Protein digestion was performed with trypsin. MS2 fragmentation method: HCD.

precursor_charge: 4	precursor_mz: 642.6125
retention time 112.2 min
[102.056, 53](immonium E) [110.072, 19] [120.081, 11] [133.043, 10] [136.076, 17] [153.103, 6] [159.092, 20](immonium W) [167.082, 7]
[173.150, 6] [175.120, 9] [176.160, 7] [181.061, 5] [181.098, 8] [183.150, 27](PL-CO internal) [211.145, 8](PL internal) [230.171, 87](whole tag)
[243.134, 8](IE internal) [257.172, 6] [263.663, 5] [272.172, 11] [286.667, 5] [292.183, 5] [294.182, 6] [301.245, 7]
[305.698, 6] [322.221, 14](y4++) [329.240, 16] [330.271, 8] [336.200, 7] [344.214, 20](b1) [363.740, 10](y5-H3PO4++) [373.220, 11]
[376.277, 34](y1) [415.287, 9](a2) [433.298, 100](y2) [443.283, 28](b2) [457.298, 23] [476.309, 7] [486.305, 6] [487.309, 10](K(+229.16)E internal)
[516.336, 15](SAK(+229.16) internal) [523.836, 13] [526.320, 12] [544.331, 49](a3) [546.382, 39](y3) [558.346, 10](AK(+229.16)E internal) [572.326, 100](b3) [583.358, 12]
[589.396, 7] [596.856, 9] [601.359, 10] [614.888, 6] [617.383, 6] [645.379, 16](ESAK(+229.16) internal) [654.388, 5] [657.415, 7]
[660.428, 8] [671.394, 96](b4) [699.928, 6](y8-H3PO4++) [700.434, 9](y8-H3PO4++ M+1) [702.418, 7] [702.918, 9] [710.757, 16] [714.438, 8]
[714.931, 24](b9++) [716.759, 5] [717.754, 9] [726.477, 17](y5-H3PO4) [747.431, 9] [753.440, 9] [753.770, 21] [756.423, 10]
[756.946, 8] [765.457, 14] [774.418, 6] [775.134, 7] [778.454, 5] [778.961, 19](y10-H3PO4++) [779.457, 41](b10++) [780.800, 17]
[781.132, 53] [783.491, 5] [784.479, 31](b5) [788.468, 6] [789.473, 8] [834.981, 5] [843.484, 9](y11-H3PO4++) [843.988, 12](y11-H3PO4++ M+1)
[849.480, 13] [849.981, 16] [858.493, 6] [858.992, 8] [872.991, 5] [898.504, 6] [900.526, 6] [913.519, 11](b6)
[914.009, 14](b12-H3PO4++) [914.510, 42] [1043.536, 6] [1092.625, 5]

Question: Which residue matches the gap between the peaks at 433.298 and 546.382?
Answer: Difference 113.084, in line with leucine or isoleucine (L/I) (residue mass 113.084).

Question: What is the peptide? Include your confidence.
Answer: (+229.16)-NVEVIESAK(+229.16)EWT(+79.97)PLGK(+229.16)
Conf.: near certain, 99%

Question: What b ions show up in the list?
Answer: b1, b2, b3, b4, b5, b6, b9 and b10.

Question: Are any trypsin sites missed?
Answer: 1 missed, following K9.

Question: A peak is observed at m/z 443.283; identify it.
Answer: The m/z 443.283 peak is b2, meaning the first 2 residues (NV), charge 1+.